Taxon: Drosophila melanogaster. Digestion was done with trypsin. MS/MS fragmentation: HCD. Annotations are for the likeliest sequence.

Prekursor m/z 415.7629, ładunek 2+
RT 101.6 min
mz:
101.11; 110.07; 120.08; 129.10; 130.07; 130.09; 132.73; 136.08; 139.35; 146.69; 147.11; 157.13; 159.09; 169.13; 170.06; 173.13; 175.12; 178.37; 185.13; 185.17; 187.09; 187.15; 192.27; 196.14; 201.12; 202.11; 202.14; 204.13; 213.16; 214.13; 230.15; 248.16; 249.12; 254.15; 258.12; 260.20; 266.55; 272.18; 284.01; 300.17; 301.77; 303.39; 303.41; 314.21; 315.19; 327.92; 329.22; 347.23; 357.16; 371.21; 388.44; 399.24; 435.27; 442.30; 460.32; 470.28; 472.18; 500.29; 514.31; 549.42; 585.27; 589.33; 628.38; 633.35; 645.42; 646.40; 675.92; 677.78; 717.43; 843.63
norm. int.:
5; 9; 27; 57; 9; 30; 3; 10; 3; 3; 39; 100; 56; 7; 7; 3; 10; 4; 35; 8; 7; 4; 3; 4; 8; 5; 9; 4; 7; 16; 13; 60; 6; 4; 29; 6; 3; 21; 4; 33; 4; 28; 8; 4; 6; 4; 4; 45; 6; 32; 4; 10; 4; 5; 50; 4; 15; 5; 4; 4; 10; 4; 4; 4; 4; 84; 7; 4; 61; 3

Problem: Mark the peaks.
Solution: {"147.11": "y1", "248.16": "y2", "347.23": "y3", "460.32": "y4", "646.40": "y5", "717.43": "y6", "185.13": "b2", "371.21": "b3", "129.10": "y1-H2O", "130.09": "y1-NH3", "230.15": "y2-H2O", "329.22": "y3-H2O", "442.30": "y4-H2O", "628.38": "y5-H2O", "315.19": "y5-NH3 2+", "157.13": "a2", "173.13": "int(VT-CO)", "185.17": "int(LV-CO)", "201.12": "int(VT)", "213.16": "int(LV)", "258.12": "int(AW)", "272.18": "int(WL-CO)", "300.17": "int(WL)", "314.21": "int(LVT)", "399.24": "int(WLV)", "470.28": "int(AWLV)", "500.29": "int(WLVT)", "101.11": "imm(K)", "159.09": "imm(W)"}

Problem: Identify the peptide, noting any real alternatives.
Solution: LAWLVTK
Reliability: 0.99
Alternatives: none found

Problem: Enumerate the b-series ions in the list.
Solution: b2 and b3.

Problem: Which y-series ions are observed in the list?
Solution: y1, y2, y3, y4, y5 and y6.

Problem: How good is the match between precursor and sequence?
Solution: Using the theoretical m/z of 415.7604, one obtains an error of +6.1 ppm.